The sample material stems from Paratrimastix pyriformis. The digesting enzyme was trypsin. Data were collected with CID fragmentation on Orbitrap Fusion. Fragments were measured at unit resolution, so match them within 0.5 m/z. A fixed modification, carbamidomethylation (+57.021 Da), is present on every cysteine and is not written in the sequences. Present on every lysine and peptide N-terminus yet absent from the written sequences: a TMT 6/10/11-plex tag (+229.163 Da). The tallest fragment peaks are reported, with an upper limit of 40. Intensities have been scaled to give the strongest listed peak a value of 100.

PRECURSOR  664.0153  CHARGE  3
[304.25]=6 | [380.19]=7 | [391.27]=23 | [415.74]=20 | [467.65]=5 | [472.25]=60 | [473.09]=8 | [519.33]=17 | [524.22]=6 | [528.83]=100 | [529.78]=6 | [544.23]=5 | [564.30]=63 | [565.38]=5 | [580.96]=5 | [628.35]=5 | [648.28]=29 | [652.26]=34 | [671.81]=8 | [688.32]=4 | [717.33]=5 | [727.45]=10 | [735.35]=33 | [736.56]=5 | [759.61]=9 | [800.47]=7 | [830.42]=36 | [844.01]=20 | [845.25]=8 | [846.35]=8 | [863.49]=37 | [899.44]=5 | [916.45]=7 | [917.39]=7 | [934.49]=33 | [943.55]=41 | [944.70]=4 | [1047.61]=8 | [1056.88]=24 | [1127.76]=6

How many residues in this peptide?
Its length is 16 residues.

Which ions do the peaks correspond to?
b8++ (528.83); b9++ (564.30); b7 (943.55); y7 (863.49); b6 (830.42); y12++ (652.26); y6 (735.35); y8 (934.49); y5 (648.28); b8 (1056.88); y3 (391.27); b6++ (415.74); b14++ (844.01); y4 (519.33); b12-H2O++ (727.45); b5 (759.61); y9 (1047.61); b11++ (671.81); y8-H2O (916.45); b13++ (800.47); b9 (1127.76); y2 (304.25); y9++ (524.22); b10++ (628.35); y10++ (580.96); y6-H2O (717.33); b15-H2O++ (899.44); y8++ (467.65); b7 iso1 (944.70); b4 (688.32)

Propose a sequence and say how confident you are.
SEELAALIAQSEQSER
ID confidence: 99%

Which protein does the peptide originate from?
Uncharacterized protein (PAPYR_7772, A0ABQ8UHE5), residues 1142 to 1157.